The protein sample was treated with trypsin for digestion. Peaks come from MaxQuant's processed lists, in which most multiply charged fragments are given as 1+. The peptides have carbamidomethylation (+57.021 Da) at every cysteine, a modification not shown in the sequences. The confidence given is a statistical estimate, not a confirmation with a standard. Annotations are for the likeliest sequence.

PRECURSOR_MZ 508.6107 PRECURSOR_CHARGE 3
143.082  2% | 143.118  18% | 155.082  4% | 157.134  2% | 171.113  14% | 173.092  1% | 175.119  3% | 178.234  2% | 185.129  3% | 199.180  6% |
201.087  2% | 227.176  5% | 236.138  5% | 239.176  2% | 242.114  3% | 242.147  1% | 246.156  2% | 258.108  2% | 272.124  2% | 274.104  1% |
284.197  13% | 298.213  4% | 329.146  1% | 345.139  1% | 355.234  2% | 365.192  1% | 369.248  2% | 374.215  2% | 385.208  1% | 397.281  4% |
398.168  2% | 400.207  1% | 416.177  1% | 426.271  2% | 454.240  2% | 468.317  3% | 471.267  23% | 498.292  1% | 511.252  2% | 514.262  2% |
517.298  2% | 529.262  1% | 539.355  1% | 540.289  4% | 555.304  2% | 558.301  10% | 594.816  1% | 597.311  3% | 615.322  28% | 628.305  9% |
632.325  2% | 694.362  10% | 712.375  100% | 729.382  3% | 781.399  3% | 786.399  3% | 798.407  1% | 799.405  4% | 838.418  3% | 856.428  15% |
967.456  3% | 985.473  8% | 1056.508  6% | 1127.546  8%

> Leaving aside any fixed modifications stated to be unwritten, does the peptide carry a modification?
No.

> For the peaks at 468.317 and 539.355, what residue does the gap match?
The difference is 71.038, which corresponds to alanine (A), residue mass 71.037.

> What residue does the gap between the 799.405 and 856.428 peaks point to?
Subtraction gives 57.023, which matches the residue mass of glycine (G) (57.021).

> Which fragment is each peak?
internal-AA: 143.08
a2: 143.12
internal-PG: 155.08
internal-IA-CO: 157.13
b2: 171.11
internal-AE-CO: 173.09
y1: 175.12
internal-IA: 185.13
internal-LI-CO: 199.18
internal-AE: 201.09
internal-LI: 227.18
y4++: 236.14
internal-GSP: 242.11
y2: 246.16
internal-AEG: 258.11
internal-AAE: 272.12
internal-EGS: 274.10
b3: 284.20
internal-LIA: 298.21
internal-AAEG: 329.15
internal-AEGS: 345.14
internal-LIAA: 369.25
y3: 374.22
internal-IAAE: 385.21
b4: 397.28
y8++: 400.21
y4-NH3: 454.24
b5: 468.32
y4: 471.27
b6: 539.36
y5-H2O: 540.29
y5: 558.30
y6-H2O: 597.31
y6: 615.32
y7-H2O: 694.36
y7: 712.38
y8-H2O: 781.40
y8: 799.41
y9-H2O: 838.42
y9: 856.43
y10-H2O: 967.46
y10: 985.47
y11: 1056.51
y12: 1127.55

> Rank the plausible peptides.
AVLIAAEGSPGSPQAR
Confidence: firm

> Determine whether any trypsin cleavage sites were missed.
Count: 0.

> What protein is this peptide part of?
Uncharacterized protein LOC113509034 isoform X3 (LOC113509034, A0A7E5X655, Trichoplusia ni), residues 998 to 1013.